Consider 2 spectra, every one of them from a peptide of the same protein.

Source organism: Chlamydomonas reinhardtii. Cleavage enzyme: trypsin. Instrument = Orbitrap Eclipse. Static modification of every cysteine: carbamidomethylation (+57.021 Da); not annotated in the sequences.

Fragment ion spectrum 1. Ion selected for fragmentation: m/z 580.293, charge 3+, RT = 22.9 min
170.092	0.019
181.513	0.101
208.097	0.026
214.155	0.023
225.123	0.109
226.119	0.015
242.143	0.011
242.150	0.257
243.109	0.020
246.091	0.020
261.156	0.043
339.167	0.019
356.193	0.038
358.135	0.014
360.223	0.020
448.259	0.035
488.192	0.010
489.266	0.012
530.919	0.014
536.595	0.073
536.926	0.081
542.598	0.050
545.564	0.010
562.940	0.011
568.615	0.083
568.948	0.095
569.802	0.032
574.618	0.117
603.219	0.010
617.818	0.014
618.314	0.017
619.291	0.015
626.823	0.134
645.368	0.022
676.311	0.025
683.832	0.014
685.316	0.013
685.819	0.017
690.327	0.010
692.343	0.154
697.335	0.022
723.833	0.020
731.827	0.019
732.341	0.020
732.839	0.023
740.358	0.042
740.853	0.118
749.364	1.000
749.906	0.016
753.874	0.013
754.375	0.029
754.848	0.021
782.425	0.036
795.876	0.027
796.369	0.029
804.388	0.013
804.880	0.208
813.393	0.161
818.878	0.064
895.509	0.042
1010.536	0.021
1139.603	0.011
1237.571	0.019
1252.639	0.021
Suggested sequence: LQNMNQDLHREVNK
Assignment confidence: firm
Annotation: 749.36 y(12) 2+ | 242.15 b(2) | 804.88 y(13)-NH3 2+ | 813.39 y(13) 2+ | 692.34 y(11) 2+ | 626.82 y(10) 2+ | 740.85 y(12)-NH3 2+ | 574.62 prec-NH3 3+ | 225.12 b(2)-NH3 | 542.60 y(13) 3+ | 261.16 y(2) | 895.51 y(7) | 740.36 y(12)-H2O 2+ | 356.19 b(3) | 782.43 y(6) | 448.26 y(7) 2+ | 569.80 y(9) 2+ | 214.16 a(2) | 645.37 y(5) | 1010.54 y(8) | 1252.64 y(10) | 360.22 y(3) | 243.11 QN internal | 246.09 NM internal | 339.17 b(3)-NH3 | 618.31 y(10)-NH3 2+ | 617.82 y(10)-H2O 2+ | 683.83 y(11)-NH3 2+ | 358.14 NQD internal | 804.39 y(13)-H2O 2+ | 489.27 y(4) | 488.19 QNMN internal | 690.33 b(11) 2+

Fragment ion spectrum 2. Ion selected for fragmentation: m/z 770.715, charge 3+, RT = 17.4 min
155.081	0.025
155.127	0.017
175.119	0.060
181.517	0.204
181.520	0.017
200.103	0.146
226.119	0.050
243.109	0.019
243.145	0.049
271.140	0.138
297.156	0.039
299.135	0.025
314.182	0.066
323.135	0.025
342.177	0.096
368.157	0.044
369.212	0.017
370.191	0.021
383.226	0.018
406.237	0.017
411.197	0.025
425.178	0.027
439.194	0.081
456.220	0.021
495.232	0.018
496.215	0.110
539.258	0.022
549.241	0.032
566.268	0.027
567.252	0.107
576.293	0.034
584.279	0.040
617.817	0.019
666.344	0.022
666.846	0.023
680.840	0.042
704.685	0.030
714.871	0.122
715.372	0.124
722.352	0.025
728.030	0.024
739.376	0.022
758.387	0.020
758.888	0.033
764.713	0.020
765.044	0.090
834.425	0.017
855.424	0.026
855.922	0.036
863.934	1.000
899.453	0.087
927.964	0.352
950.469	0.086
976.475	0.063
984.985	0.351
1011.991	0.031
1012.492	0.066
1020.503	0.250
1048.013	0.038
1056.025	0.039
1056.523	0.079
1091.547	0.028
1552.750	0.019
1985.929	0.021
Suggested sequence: GAAAANGAPNSPPRQPGGPPASPDR
Assignment confidence: firm
Annotation: 863.93 y(17) 2+ | 927.96 y(19) 2+ | 984.99 y(20) 2+ | 1020.50 y(21) 2+ | 200.10 b(3) | 271.14 b(4) | 715.37 y(14) 2+ isotope | 714.87 y(14) 2+ | 496.22 b(7)-NH3 | 567.25 b(8)-NH3 | 342.18 b(5) | 765.04 prec-NH3 3+ | 899.45 y(18) 2+ | 950.47 y(10) | 439.19 b(6)-NH3 | 1056.52 y(22) 2+ isotope | 314.18 a(5) | 1012.49 y(21)-NH3 2+ isotope | 976.48 y(20)-NH3 2+ | 175.12 y(1) | 226.12 QP internal | 243.15 a(4) | 680.84 b(15) 2+ | 584.28 b(8) | 1056.03 y(22) 2+ | 855.92 y(17)-NH3 2+ isotope | 758.89 y(15) 2+ isotope | 1011.99 y(21)-NH3 2+ | 1091.55 y(23) 2+ | 566.27 b(8)-H2O | 855.42 y(17)-NH3 2+ | 155.08 PG internal | 299.14 PNS internal | 722.35 y(7)-NH3 | 728.03 y(23) 3+ | 666.85 y(13) 2+ isotope | 739.38 y(7) | 666.34 y(13) 2+ | 370.19 y(7) 2+ | 456.22 b(6) | 764.71 prec-H2O 3+ | 758.39 y(15) 2+ | 243.11 ANG internal | 617.82 y(12) 2+ | 495.23 b(7)-H2O

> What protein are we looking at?
Flagellar associated protein (CHLRE_12g518050v5, A0A2K3D3W4).

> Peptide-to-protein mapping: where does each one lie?
GAAAANGAPNSPPRQPGGPPASPDR (392-416), LQNMNQDLHREVNK (946-959).

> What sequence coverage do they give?
39 of the 1468 residues, or 3%.